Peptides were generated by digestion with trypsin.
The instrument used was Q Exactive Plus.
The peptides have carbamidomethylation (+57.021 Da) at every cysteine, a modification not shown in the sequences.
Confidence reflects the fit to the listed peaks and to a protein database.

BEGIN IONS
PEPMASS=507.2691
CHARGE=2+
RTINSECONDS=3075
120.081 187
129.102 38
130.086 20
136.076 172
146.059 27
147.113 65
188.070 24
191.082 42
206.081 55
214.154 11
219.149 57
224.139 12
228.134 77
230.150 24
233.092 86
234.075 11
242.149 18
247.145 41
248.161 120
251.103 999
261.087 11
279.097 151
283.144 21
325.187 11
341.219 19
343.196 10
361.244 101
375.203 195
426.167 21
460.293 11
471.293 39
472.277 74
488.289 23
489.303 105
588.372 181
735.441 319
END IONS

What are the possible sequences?
DYFVQITK
Posterior probability: 0.99
Also possible: n/a

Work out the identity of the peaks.
  251.103 a2
  735.441 y6
  375.203 int FVQ
  120.081 imm F
  588.372 y5
  136.076 imm Y
  279.097 b2
  248.161 y2
  489.303 y4
  361.244 y3
  228.134 int VQ
  472.277 y4-NH3
  147.113 y1
  219.149 int FV-CO
  247.145 int FV
  471.293 y4-H2O
  129.102 y1-H2O
  230.150 y2-H2O
  488.289 int FVQI
  426.167 b3
  130.086 y1-NH3
  341.219 int VQI
  242.149 int QI
  214.154 int QI-CO
  261.087 b2-H2O
  325.187 int QIT-H2O
  343.196 int QIT

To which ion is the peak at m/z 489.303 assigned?
Ion y4 is the peak at m/z 489.303: the last 4 residues (QITK), charge 1+.